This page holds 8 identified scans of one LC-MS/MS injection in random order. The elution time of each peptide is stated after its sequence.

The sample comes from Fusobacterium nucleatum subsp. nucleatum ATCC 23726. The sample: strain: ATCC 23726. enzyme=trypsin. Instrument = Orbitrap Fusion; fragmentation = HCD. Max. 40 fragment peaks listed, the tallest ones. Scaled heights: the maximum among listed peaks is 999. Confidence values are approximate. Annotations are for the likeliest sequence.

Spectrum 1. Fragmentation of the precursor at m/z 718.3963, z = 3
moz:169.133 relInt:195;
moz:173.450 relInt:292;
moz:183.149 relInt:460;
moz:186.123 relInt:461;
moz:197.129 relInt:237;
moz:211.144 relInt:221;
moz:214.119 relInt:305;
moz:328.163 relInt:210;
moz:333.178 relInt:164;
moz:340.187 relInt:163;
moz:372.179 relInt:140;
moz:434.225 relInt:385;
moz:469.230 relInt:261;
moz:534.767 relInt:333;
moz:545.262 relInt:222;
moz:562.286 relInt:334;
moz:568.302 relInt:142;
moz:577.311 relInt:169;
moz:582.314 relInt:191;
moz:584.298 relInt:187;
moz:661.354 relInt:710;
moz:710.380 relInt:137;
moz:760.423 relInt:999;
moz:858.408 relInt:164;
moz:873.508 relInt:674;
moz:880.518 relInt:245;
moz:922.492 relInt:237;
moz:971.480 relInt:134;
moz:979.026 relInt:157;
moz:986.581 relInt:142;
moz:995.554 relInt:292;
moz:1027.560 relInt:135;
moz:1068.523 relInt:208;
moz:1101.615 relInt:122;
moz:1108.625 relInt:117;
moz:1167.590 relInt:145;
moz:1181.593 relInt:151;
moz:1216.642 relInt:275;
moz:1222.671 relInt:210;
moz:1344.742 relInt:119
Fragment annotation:
y3 +GEK	333.178
y4 +T	434.225
y5 +Q	562.286
y6 +V	661.354
y7 +V	760.423
y8 +I	873.508
y9 +I	986.581
y10 +D	1101.615
y11 +D	1216.642
y12 +K	1344.742
y16^2+	922.492
y17^2+ +I	979.026
y18^2+ +P	1027.560
b2 +VP	197.129
b5 +IEE	568.302
b10	1167.590
b10^2+	584.298
y5-NH3	545.262
a2	169.133
internal PI-CO	183.149
internal PI	211.144
internal PIE	340.187
internal IEE	372.179
internal PIEE	469.230
internal PIEEI	582.314
internal PIEEIQ	710.380
Candidate sequences: {"VPIEEIQKDDIIVVQTGEK": "firm"}
tR = 28.5 min

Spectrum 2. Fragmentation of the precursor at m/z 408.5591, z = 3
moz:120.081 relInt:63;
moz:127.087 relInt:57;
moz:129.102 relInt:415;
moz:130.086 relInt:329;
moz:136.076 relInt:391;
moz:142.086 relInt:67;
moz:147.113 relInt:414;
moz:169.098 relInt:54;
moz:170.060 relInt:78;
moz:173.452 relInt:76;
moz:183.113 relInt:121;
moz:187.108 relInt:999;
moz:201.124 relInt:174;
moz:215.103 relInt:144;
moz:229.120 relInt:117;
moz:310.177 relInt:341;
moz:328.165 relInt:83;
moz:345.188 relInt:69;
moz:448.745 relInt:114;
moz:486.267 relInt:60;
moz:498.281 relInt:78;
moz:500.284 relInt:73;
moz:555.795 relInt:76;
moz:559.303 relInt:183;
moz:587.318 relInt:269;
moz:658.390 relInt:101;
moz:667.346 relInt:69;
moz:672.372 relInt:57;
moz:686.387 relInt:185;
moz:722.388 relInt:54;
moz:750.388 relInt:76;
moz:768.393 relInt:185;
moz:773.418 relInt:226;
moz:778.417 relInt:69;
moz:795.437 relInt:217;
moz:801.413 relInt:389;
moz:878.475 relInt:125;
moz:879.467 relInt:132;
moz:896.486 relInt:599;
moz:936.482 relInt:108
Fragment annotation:
y1 +K	147.113
y2 +Y	310.177
y6	795.437
y7 +T	896.486
y7^2+	448.745
y8^2+ +V	498.281
y9^2+ +D	555.795
b2 +ID	229.120
b6	672.372
y1-H2O	129.102
y1-NH3	130.086
y6-NH3	778.417
y7-H2O	878.475
y7-NH3	879.467
a2	201.124
internal DV-CO	187.108
internal DV	215.103
internal TSR	345.188
internal SRLE	486.267
imm Y	136.076
Candidate sequences: {"IDVTSRLEYK": "firm"}
tR = 23.4 min

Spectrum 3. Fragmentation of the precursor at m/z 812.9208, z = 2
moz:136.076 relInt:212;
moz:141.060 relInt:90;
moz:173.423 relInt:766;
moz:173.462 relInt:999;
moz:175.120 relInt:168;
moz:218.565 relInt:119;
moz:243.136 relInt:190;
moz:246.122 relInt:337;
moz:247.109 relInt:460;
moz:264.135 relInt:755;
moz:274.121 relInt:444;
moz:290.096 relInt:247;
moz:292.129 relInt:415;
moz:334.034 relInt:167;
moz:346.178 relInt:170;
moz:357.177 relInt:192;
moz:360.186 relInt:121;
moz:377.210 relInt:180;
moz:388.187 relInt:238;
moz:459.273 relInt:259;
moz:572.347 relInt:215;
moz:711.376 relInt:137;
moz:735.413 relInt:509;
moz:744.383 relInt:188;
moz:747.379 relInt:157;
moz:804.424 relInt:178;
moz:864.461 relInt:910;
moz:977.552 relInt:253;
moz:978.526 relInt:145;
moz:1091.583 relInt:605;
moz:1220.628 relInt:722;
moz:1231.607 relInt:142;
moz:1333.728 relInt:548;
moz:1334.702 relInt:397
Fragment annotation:
y1 +R	175.120
y3 +NG	346.178
y4 +L	459.273
y5 +L	572.347
y6 +Y	735.413
y7 +E	864.461
y8 +I	977.552
y9 +N	1091.583
y10 +E	1220.628
y11 +I	1333.728
b2 +QY	292.129
b2-H2O	274.121
b3-NH3	388.187
a2	264.135
internal IE	243.136
internal IEN	357.177
imm Y	136.076
Candidate sequences: {"QYIENIEYLLNGR": "firm"}
tR = 34.6 min

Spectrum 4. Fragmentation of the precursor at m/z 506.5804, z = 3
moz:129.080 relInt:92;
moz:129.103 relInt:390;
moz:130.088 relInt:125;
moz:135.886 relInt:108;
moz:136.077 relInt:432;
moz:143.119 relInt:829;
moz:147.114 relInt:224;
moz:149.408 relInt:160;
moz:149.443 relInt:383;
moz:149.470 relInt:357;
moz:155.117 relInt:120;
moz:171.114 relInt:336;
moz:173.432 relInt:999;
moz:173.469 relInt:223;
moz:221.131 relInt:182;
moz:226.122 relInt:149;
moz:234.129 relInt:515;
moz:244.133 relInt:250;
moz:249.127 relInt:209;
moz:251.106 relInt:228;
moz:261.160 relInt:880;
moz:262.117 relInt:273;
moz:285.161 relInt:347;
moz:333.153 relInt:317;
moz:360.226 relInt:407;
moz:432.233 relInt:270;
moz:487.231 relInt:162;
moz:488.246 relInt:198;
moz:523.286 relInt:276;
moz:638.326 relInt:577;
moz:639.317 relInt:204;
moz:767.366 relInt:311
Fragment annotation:
y1 +K	147.114
y2 +N	261.160
y3 +V	360.226
y4 +Y	523.286
y5 +D	638.326
y6 +E	767.366
b2 +AV	171.114
b3 +N	285.161
b4 +F	432.233
y1-H2O	129.103
y1-NH3	130.088
y2-NH3	244.133
a2	143.119
internal TF-CO	221.131
internal TF	249.127
imm Y	136.077
Candidate sequences: {"AVNFATFEDYVNK": "firm"}
tR = 32.4 min

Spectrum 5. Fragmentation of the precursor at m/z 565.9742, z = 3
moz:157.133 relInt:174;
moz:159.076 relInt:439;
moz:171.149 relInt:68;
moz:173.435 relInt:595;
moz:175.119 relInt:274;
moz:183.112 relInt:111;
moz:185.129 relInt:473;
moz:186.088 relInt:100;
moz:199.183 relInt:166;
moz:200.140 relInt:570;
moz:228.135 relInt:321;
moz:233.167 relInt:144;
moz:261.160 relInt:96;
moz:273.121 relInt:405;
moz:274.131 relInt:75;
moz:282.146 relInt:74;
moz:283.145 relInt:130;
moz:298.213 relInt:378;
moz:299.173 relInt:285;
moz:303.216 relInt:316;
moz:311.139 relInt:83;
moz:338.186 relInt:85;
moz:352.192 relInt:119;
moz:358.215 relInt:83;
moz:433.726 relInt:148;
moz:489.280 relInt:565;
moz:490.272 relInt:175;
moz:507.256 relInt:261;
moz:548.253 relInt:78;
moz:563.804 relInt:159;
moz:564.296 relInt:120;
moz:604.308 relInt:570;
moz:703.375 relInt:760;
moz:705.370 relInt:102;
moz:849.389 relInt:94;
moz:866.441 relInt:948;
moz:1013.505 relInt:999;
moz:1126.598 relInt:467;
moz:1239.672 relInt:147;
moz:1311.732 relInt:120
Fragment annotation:
y1 +R	175.119
y2 +K	303.216
y4 +GE	489.280
y5 +D	604.308
y6 +V	703.375
y6^2+	352.192
y7 +Y	866.441
y7^2+	433.726
y8 +F	1013.505
y8^2+	507.256
y9 +L	1126.598
y9^2+	563.804
y10 +L	1239.672
b2 +SA	159.076
b3 +N	273.121
internal IA-CO	157.133
internal IA	185.129
internal AN	186.088
internal NI-CO	200.140
internal NI	228.135
internal LF-CO	233.167
internal LF	261.160
internal FY-CO	283.145
internal IAL	298.213
internal ANI	299.173
internal FY	311.139
Candidate sequences: {"SANIALLFYVDGEKR": "firm"}
tR = 32.9 min

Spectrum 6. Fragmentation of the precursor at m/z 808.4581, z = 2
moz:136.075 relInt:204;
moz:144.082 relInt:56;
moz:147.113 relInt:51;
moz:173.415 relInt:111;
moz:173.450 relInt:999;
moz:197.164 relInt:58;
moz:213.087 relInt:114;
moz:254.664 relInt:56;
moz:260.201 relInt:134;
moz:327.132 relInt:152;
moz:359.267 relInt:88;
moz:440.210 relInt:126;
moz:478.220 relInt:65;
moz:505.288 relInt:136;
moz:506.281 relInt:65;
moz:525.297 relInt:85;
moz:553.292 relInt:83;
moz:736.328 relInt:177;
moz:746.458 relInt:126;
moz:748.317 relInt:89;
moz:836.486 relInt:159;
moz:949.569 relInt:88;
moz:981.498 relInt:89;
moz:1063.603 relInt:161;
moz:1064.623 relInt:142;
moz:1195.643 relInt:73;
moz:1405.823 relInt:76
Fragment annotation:
y1 +K	147.113
y2 +L	260.201
y3 +V	359.267
y7	836.486
y8 +I	949.569
y9 +N	1063.603
b4	440.210
b5 +L	553.292
b9	981.498
internal PDN	327.132
imm Y	136.075
Candidate sequences: {"LPDNLNISNLYVLK": "firm"}
tR = 34.5 min

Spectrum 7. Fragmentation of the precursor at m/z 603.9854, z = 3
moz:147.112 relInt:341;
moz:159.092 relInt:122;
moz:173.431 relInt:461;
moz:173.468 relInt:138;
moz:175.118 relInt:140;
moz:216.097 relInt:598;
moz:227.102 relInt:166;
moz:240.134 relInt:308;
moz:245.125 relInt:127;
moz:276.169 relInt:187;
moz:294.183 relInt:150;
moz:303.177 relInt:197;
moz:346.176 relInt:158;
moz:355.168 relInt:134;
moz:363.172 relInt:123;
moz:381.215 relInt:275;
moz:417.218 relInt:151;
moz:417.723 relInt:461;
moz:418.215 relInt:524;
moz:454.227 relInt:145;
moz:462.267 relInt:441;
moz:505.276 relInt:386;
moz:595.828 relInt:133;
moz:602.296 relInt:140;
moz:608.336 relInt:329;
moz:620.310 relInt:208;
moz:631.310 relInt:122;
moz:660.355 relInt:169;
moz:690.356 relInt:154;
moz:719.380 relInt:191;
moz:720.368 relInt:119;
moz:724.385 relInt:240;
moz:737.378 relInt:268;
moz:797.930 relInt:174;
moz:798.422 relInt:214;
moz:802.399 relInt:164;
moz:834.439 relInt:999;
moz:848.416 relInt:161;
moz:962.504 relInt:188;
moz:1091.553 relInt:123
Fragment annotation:
y1 +K	147.112
y2 +F	294.183
y3 +S	381.215
y6 +GAV	608.336
y7 +E	737.378
y8 +P	834.439
y8^2+	417.723
y10 +EK	1091.553
y11^2+ +V	595.828
y12^2+ +E	660.355
y13^2+ +K	724.385
y14^2+ +F	797.930
b2 +TN	216.097
b3 +F	363.172
b5 +KE	620.310
b6 +V	719.380
b7 +E	848.416
y2-H2O	276.169
y4-H2O	462.267
y7-NH3	720.368
b5-H2O	602.296
internal PE	227.102
Candidate sequences: {"TNFKEVEKPEGAVSFK": "firm"}
tR = 22.8 min

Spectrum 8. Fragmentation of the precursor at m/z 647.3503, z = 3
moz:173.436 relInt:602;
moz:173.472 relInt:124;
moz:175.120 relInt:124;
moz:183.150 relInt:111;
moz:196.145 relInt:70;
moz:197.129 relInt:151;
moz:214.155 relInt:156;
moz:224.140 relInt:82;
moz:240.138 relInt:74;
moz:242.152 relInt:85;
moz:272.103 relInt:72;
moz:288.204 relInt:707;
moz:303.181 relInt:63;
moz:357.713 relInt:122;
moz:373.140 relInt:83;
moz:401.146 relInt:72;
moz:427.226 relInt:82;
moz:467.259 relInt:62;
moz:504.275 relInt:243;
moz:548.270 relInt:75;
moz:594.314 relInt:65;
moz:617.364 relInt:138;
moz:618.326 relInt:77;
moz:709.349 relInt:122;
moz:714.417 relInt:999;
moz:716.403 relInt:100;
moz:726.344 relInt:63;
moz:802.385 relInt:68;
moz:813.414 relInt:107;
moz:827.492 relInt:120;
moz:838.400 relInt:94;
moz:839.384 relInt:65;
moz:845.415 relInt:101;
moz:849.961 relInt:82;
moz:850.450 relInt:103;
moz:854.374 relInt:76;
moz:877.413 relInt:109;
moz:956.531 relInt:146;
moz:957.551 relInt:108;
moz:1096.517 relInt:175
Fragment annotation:
y1 +R	175.120
y2 +L	288.204
y4 +TD	504.275
y5 +I	617.364
y6 +P	714.417
y6^2+	357.713
y7 +L	827.492
y8 +E	956.531
y14^2+	849.961
b2 +QL	242.152
b2-H2O	224.140
b4-NH3	467.259
b6-H2O	709.349
b7-H2O	838.400
b7-NH3	839.384
b9-NH3	1096.517
b9-H2O^2+	548.270
a2	214.155
Candidate sequences: {"QLLEQDEKELPITDLR": "firm"}
tR = 29.1 min